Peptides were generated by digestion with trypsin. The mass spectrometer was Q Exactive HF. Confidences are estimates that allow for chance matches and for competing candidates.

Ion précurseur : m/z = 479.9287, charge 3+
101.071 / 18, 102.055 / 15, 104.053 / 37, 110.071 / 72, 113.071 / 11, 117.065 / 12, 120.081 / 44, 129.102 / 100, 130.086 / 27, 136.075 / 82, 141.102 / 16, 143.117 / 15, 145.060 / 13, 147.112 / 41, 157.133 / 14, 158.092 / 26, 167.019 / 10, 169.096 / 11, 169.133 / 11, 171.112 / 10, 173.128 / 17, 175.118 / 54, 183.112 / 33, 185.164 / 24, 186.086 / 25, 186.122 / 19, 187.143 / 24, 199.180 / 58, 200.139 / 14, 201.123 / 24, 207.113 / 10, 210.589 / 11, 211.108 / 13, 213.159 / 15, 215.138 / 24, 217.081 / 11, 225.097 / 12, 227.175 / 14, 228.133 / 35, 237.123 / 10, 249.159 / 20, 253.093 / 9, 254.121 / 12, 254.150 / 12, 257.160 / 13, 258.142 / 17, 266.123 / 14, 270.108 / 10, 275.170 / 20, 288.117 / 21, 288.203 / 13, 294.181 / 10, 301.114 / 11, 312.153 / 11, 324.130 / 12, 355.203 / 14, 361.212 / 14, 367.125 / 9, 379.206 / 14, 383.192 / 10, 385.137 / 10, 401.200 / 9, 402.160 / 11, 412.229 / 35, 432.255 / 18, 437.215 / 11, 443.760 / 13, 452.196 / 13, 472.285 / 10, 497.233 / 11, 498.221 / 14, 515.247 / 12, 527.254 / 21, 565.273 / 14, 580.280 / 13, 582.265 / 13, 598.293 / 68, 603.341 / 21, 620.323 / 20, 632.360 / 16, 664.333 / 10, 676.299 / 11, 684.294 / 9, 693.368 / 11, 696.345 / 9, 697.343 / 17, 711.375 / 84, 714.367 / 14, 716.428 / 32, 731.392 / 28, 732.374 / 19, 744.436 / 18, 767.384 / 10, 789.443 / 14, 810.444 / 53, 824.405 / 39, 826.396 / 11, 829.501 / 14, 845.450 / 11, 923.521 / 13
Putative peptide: LNADTLVIADHQK, probability 99%
PTMs: none
Molecular formula: C62H104N18O21
Explained intensity: 38%
Bond coverage: 9 of 12
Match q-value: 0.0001
Precursor neutral mass: 1436.764 Da
Fragment assignments: 101.071 -> imm Q | 110.071 -> imm H | 129.102 -> y1-H2O | 130.086 -> y1-NH3 | 147.112 -> y1 | 200.139 -> a2 | 211.108 -> b2-NH3 | 228.133 -> b2 | 257.160 -> y2-H2O | 258.142 -> y2-NH3 | 270.108 -> int(ADT-H2O) | 275.170 -> y2 | 288.117 -> int(ADT) | 301.114 -> int(NAD) | 324.130 -> int(ADH) | 401.200 -> int(ADTL) | 402.160 -> int(NADT) | 412.229 -> y3 | 437.215 -> int(IADH) | 497.233 -> b5-H2O | 498.221 -> b5-NH3 | 515.247 -> b5 | 527.254 -> y4 | 580.280 -> y5-H2O | 598.293 -> y5 | 693.368 -> y6-H2O | 711.375 -> y6 | 810.444 -> y7 | 923.521 -> y8